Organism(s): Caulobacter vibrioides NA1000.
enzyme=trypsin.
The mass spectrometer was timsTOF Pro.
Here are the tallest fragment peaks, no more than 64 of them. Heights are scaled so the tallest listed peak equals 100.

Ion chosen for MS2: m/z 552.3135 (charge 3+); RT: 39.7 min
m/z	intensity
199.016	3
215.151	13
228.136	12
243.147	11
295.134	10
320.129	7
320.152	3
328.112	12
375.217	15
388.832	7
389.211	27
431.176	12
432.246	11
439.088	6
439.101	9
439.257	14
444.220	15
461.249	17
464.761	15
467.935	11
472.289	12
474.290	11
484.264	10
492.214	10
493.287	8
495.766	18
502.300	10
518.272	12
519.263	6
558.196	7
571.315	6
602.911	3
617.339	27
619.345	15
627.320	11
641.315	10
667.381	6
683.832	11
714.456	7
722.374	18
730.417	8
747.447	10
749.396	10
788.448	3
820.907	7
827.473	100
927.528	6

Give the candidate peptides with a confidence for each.
QIFIPQTPLVGSAQR
Certainty: secure
Competing matches: -

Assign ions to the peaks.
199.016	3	n/a
215.151	13	n/a
228.136	12	n/a
243.147	11	n/a
295.134	10	n/a
320.129	7	n/a
320.152	3	n/a
328.112	12	n/a
375.217	15	n/a
388.832	7	n/a
389.211	27	b3
431.176	12	n/a
432.246	11	n/a
439.088	6	n/a
439.101	9	n/a
439.257	14	n/a
444.220	15	y4-NH3
461.249	17	y4
464.761	15	y9^2
467.935	11	n/a
472.289	12	n/a
474.290	11	n/a
484.264	10	n/a
492.214	10	n/a
493.287	8	n/a
495.766	18	n/a
502.300	10	b4
518.272	12	y5
519.263	6	n/a
558.196	7	n/a
571.315	6	n/a
602.911	3	n/a
617.339	27	y6
619.345	15	n/a
627.320	11	n/a
641.315	10	n/a
667.381	6	n/a
683.832	11	n/a
714.456	7	n/a
722.374	18	n/a
730.417	8	y7
747.447	10	n/a
749.396	10	n/a
788.448	3	n/a
820.907	7	n/a
827.473	100	y8
927.528	6	n/a

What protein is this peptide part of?
Outer membrane protein oprM (CCNA_03299, A0A0H3CB93), residues 114 to 128.

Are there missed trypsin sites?
The peptide contains none.

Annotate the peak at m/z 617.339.
The peak at m/z 617.339 is the ion y6, which here means the last 6 residues (VGSAQR), charge 1+.